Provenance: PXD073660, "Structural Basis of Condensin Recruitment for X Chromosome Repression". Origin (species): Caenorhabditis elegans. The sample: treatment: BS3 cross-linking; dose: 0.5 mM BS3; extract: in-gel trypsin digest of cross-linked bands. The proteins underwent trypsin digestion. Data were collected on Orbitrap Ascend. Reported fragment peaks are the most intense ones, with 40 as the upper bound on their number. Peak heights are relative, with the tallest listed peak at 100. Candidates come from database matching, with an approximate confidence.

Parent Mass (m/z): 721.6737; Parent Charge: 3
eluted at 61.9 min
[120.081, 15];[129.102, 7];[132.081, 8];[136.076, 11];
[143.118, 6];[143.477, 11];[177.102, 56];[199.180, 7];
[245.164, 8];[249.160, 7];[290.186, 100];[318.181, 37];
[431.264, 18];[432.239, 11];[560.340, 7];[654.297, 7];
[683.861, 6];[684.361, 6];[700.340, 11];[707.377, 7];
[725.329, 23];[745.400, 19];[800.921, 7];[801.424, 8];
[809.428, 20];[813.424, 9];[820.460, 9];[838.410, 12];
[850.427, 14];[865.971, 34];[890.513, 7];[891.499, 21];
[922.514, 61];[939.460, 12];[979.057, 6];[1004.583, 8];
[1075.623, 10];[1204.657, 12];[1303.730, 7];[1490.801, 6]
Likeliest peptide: (+57.02)-LPIEPNEMDQTLANMFDK
Conf.: 0.30
Precursor neutral mass: 2161.999 Da
Interpreted peaks:
imm(F)	120.081
y1-H2O	129.102
a1	143.118
y5	654.297
y6	725.329
y7	838.410
b7	850.427
y8	939.460